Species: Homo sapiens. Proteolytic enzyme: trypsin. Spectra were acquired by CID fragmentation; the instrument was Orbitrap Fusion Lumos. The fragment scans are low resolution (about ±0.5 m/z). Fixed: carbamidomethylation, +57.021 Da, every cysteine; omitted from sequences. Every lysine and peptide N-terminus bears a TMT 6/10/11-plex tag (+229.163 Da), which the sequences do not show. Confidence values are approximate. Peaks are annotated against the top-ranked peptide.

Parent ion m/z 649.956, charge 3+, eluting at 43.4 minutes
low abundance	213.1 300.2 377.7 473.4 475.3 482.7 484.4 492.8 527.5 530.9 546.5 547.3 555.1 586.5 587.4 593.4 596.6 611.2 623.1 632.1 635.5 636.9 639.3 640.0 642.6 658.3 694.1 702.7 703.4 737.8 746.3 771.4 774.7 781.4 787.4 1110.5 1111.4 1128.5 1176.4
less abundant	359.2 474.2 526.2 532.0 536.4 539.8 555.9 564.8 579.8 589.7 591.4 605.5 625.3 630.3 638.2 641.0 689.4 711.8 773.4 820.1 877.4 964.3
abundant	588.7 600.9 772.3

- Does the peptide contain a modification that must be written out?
  Yes, this peptide carries phosphorylation on S12.

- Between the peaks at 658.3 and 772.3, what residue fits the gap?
  They sit 114.0 apart, and that matches asparagine (N) (residue mass 114.0).

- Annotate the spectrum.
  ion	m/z
y3 +PSR	359.2
y4 +S[+79.9663]	526.2
y6 +MY	820.1
y7 +G	877.4
y8 +S	964.3
y8^2	482.7
y10 +PD	1176.4
y10^2	588.7
y13^2 +PSN	737.8
b2 +LM	474.2
b4 +PS	658.3
b5 +N	772.3
b7^2 +PD	492.8
b8^2 +S	536.4
b9 +G	1128.5
b9^2	564.8
b11^2 +MY	711.8
y5-98	591.4
y10-98^2	539.8
y10-18^2	579.8
y11-98^2	596.6
b9-18^2	555.9
b12-98^2	746.3
b10^2 or a4	630.3
y5 or y12^2	689.4
b2 13C	475.3
b5 13C	773.4

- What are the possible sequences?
  LMPSNPDSGMYS[+79.9663]PSR, probability 0.98

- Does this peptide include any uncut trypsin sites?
  There are none.

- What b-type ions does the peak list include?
  b2, b4, b5, b7, b8, b9 and b11.